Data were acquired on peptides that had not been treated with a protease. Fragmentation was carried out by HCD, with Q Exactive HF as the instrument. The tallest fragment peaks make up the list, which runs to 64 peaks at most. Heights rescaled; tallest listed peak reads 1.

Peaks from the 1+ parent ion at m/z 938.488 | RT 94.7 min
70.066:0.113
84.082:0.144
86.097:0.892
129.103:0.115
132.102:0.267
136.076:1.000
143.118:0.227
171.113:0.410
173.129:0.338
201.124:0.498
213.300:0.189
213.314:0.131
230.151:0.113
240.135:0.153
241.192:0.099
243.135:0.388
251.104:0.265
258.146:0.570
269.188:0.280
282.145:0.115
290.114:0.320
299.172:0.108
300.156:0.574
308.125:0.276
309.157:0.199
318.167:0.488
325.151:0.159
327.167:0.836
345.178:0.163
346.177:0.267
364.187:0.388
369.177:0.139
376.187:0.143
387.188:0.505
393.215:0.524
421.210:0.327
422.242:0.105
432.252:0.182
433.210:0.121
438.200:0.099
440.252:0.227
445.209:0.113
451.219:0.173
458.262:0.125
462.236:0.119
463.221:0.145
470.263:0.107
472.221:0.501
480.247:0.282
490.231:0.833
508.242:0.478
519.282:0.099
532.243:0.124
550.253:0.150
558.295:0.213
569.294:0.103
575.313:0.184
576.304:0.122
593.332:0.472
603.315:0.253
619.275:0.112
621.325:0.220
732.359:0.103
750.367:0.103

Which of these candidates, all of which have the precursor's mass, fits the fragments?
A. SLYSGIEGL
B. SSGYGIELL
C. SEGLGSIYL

(A)
In terms of matched b and y ions, the counts are 8 for A, 1 for B and 2 for C.

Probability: 0.99
Peak annotations: 132.102 y1; 318.167 y3; 201.124 b2; 364.187 b3; 451.219 b4; 508.242 b5; 621.325 b6; 750.367 b7; 171.113 y2-H2O; 300.156 y3-H2O; 470.263 y5-H2O; 433.210 b4-H2O; 490.231 b5-H2O; 603.315 b6-H2O; 732.359 b7-H2O; 173.129 a2; 480.247 a5; 593.332 a6; 240.135 internal-SGI-H2O; 258.146 internal-SGI; 290.114 internal-YSG-H2O; 308.125 internal-YSG; 387.188 internal-SGIE; 421.210 internal-LYSG; 86.097 imm L/I; 136.076 imm Y